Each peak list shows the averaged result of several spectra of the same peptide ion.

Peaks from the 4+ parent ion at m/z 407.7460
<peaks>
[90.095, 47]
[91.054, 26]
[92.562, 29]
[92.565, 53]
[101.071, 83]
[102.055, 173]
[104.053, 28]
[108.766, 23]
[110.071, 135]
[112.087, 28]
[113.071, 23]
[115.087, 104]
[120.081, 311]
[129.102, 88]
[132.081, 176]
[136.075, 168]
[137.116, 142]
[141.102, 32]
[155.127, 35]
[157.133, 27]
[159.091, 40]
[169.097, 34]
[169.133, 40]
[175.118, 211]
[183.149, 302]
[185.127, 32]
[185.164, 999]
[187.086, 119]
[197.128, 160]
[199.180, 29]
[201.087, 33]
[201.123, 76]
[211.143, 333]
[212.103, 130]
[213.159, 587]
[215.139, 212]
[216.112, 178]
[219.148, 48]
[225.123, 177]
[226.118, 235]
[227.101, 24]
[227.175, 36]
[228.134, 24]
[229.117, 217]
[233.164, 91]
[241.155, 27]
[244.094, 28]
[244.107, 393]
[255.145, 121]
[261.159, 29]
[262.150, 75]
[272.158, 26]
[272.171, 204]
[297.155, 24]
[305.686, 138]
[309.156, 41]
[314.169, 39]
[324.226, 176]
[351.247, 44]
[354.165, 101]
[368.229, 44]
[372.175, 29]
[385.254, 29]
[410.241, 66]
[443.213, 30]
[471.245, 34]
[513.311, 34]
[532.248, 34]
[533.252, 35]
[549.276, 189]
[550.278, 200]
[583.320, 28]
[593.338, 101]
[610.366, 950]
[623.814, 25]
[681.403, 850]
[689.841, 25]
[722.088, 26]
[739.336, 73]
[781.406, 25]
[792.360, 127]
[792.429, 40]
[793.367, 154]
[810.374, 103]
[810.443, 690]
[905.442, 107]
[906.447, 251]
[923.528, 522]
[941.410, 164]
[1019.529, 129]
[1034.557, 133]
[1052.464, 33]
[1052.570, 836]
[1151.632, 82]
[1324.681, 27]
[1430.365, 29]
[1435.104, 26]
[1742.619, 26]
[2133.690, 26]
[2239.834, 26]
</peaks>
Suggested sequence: NLK(+8)IVELEAPQLPR
Estimated confidence: 99%
Mods: a heavy SILAC label on K3 | Theoretical neutral mass: 1626.9548 Da | Intensity explained: 40% | Backbone bonds with an ion: 11 of 13 | Order not fixed by the main ion series: N1-L2, K3-I4
Marked peaks: imm Q at 101.071, imm E at 102.055, imm R-NH3 at 112.087, y1 at 175.118, b2 at 228.134, y2-NH3 at 255.145, y2 at 272.171, internal APQ at 297.155, y5²⁺ at 305.686, internal LEA at 314.169, internal ELE-H2O at 354.165, y3-NH3 at 368.229, internal ELE at 372.175, y3 at 385.254, internal APQL at 410.241, internal ELEA at 443.213, internal VELE at 471.245, y4 at 513.311, y5-NH3 at 593.338, y5 at 610.366, y6 at 681.403, y7-H2O at 792.429, y7 at 810.443, y8 at 923.528, y9-H2O at 1034.557, y9 at 1052.570, y10 at 1151.632

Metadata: This one is from Escherichia coli. Peptides were fragmented with HCD.